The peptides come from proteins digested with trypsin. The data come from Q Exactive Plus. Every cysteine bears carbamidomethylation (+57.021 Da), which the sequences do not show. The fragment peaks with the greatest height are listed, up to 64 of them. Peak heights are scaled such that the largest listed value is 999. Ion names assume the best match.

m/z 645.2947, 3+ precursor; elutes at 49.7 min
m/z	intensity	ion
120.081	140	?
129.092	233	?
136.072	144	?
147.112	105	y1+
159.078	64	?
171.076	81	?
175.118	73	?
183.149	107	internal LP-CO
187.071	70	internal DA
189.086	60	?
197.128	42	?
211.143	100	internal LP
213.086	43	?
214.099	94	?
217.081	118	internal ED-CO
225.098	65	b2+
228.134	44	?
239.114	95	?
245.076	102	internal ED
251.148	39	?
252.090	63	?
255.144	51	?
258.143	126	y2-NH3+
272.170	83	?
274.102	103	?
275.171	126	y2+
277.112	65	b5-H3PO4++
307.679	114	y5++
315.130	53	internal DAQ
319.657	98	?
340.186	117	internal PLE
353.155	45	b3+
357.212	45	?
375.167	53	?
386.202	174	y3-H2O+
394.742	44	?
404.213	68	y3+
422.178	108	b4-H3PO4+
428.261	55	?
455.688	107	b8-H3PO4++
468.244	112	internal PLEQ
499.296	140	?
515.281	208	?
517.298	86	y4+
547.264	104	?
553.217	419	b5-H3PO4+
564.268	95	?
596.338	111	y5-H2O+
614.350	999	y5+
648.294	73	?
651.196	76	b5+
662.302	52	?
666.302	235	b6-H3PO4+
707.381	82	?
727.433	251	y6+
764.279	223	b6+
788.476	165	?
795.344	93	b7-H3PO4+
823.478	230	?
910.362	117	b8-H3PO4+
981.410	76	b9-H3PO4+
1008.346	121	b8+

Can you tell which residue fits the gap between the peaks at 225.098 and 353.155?
The spacing comes out at 128.057. That corresponds to glutamine (Q), residue mass 128.059.

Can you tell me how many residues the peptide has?
A total of 16 residues.

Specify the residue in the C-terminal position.
Lysine, written K.

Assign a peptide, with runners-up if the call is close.
HSQS[Phospho]MIEDAQLPLEQK [98%]

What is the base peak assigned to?
Ion: y5+. m/z: 614.350. Corresponds to the last 5 residues (PLEQK), charge 1+.

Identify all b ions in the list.
b2, b3, b5, b6 and b8.

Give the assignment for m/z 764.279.
The annotation at m/z 764.279 is b6+, which stands for the first 6 residues (HSQSMI), charge 1+.

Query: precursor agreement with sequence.
Using the theoretical m/z of 645.2957, one obtains an error of -1.5 ppm.